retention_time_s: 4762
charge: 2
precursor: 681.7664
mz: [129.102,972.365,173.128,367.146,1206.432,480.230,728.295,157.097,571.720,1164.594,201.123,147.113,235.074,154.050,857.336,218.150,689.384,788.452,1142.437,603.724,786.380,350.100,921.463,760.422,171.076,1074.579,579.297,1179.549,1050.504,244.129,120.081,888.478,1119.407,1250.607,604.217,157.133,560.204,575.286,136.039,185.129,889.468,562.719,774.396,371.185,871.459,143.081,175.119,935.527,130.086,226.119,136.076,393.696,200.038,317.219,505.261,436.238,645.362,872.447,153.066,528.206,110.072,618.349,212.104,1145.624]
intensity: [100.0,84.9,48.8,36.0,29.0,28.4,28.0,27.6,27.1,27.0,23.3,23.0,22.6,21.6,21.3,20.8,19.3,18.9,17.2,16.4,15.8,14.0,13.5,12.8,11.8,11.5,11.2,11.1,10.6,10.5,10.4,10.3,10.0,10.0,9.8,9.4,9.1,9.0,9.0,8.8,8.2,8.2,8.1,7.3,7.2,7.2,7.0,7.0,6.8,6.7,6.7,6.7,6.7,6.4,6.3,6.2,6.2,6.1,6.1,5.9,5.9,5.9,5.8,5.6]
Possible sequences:
1) GVSM[+15.9949]DEC[+45.9877]VLC[+45.9877]AK: firm
Molecular formula: C52H91N13O19S5 | Matched intensity: 57% | Backbone bonds with an ion: 10 of 11 | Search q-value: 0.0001 | Taxon: Rattus norvegicus | Measured neutral mass: 1361.518 Da
Annotation:
a2+: 129.102
y1-NH3+: 130.086
y1+: 147.113
b2+: 157.097
y2-NH3+: 201.123
y2+: 218.150
b3-H2O+: 226.119
internal SM[+15.9949]: 235.074
b3+: 244.129
internal SM[+15.9949]D: 350.100
y3+: 367.146
y4+: 480.230
y9-CH4SO++: 528.206
y9++: 560.204
y10-CH4SO++: 571.720
y5+: 579.297
y10++: 603.724
y6+: 728.295
y7+: 857.336
y8+: 972.365
y9+: 1119.407
y10-CH4SO+: 1142.437
y10+: 1206.432
Probably mixed in: TVLM[+15.9949]NPNIASVQTNEVGLK (3+, m/z 682.03): y3+ 317.219, b5+ 575.286, y7+ 760.422, b7+ 786.380, y8+ 888.478, y10+ 1074.579

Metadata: Derived from Rattus norvegicus. Conditions of this sample: strain: BXH6 recombinant inbred; material: liver; genotype: Tuft1 nonsense mutant. Cleaved with trypsin. Run on Orbitrap Exploris 480, fragmented with HCD.